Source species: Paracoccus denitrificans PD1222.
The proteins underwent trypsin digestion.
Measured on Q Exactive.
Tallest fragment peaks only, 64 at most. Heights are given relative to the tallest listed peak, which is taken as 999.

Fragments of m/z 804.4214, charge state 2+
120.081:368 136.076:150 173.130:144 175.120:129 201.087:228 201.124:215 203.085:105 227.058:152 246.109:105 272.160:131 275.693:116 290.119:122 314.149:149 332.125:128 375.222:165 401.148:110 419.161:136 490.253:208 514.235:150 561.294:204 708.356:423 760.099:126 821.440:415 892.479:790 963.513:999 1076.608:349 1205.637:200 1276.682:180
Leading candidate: LSMAELAALFADVEK [99%]
Mods: none
Elemental formula: C72H118N16O23S
Theoretical neutral mass: 1606.8276 Da
Precursor error: +0.4 ppm
Explained intensity: 85%
Protein: Histidine phosphotransferase ChpT C-terminal domain-containing protein (Pden_4504, A1BAM4)
Organism: Paracoccus denitrificans
Precursor neutral mass: 1606.828 Da
Order taken from the database: L1-S2, V13-K15
What each peak is: 963.513 (y9), 892.479 (y8), 708.356 (y6), 821.440 (y7), 120.081 (Imm-F), 1076.608 (y10), 201.087 (internal-AE), 201.124 (b2), 490.253 (y4), 561.294 (y5), 1205.637 (y11), 1276.682 (y12), 375.222 (y3), 514.235 (b5-18), 314.149 (b3-18), 173.130 (a2), 419.161 (internal-SMAE), 332.125 (internal-MAE), 290.119 (internal-SMA), 203.085 (internal-MA)